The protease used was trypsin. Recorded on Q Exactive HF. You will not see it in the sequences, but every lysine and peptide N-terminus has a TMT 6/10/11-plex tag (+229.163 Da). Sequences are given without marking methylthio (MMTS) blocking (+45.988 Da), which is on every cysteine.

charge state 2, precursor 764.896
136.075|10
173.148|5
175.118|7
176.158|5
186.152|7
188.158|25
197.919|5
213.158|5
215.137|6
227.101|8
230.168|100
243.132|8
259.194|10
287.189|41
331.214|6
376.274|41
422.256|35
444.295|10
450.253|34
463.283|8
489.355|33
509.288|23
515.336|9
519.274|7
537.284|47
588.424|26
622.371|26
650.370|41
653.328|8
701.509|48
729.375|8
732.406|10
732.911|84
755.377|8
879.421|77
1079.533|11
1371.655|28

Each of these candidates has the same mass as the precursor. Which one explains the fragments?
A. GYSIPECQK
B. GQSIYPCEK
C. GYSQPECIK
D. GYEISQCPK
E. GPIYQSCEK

Candidate A.

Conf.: 99%
Interpreted peaks: [(136.08, "Imm-Y"), (227.10, "int(PE)"), (230.17, "whole tag"), (259.19, "a1"), (287.19, "b1"), (376.27, "y1"), (422.26, "a2"), (450.25, "b2"), (509.29, "a3"), (519.27, "b3-H2O"), (537.28, "b3"), (622.37, "a4"), (650.37, "b4"), (653.33, "y3"), (879.42, "y5"), (1079.53, "y7")]